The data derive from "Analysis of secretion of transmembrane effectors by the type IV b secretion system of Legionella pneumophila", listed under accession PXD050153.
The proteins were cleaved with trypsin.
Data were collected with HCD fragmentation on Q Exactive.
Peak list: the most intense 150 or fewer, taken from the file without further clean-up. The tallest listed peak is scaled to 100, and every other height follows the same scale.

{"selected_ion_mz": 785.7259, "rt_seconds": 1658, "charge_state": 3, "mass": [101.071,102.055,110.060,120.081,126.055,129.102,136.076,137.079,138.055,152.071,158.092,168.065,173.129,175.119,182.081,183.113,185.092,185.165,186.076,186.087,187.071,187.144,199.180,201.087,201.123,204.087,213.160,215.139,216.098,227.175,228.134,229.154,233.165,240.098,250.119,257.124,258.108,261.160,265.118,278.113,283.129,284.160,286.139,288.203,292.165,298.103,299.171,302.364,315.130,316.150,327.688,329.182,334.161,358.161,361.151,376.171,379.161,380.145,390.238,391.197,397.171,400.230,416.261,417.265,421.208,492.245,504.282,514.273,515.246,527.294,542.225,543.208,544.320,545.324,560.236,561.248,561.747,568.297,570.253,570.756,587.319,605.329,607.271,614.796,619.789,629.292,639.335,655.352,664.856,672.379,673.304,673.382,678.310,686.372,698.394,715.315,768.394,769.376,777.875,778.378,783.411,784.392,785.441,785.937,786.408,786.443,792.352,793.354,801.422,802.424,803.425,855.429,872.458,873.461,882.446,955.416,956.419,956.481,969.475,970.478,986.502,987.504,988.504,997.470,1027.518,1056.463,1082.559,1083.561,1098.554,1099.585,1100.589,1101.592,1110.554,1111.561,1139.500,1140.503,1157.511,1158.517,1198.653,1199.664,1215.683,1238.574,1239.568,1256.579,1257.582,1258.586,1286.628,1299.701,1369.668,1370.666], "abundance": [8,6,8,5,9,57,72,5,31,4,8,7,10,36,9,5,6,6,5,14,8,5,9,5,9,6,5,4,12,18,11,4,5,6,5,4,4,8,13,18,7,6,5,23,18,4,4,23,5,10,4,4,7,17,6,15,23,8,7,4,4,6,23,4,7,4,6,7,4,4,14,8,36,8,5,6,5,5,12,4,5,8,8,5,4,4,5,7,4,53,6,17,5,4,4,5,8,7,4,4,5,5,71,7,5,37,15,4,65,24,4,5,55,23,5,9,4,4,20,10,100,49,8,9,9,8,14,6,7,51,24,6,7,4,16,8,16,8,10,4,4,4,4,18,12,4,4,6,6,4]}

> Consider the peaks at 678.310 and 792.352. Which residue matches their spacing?
The match is asparagine (N): gap 114.042, residue mass 114.043.

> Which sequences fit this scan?
YKEGEANYTTVLNAEQQQLR
Certainty: high, 98%

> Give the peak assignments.
- y1, 175.12
- y2, 288.20
- y3, 416.26
- y4, 544.32
- y5, 672.38
- y6, 801.42
- y7, 872.46
- y8, 986.50
- y9, 1099.59
- y10, 1198.65
- y11, 1299.70
- b2, 292.17
- b3, 421.21
- b5, 607.27
- b6, 678.31
- b7, 792.35
- b8, 955.42
- b9, 1056.46
- b10, 1157.51
- b11, 1256.58
- b12, 1369.67
- b14 2+, 777.88
- y1-NH3, 158.09
- y4-NH3, 527.29
- y5-NH3, 655.35
- y6-H2O, 783.41
- y7-NH3, 855.43
- y8-NH3, 969.48
- y9-NH3, 1082.56
- b10-H2O, 1139.50
- b10-H2O 2+, 570.25
- b11-H2O, 1238.57
- b11-H2O 2+, 619.79
- int TV-CO, 173.13
- int TV-H2O, 183.11
- int VL-CO, 185.17
- int AN, 186.09
- int EG, 187.07
- int EA, 201.09
- int TV, 201.12
- int VL, 213.16
- int LN, 228.13
- int EQ-H2O, 240.10
- int NY-CO, 250.12
- int QQ, 257.12
- int EQ, 258.11
- int YT, 265.12
- int NY, 278.11
- int LNA, 299.17
- int EAN, 315.13
- int NYT-H2O, 361.15
- int NYT, 379.16
- imm. Q, 101.07
- imm. E, 102.06
- imm. Y, 136.08
- imm. Y isotope, 137.08
- y3 isotope, 417.27
- y4 isotope, 545.32
- b10-H2O 2+ isotope, 570.76
- y5 isotope, 673.38
- b14 2+ isotope, 778.38
- b7 isotope, 793.35
- y6 isotope, 802.42
- y6 2nd isotope, 803.43
- y7 isotope, 873.46
- b8 isotope, 956.42
- y8-NH3 isotope, 970.48
- y8 isotope, 987.50
- y8 2nd isotope, 988.50
- y9-NH3 isotope, 1083.56
- y9 isotope, 1100.59
- y9 2nd isotope, 1101.59
- b10-H2O isotope, 1140.50
- b10 isotope, 1158.52
- y10 isotope, 1199.66
- b11-H2O isotope, 1239.57
- b11 isotope, 1257.58
- b11 2nd isotope, 1258.59
- b12 isotope, 1370.67

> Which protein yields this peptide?
Transporter (C3928_12940, A0A2S6EWA1), residues 424 to 443; it is shared, with other genes numbering 4.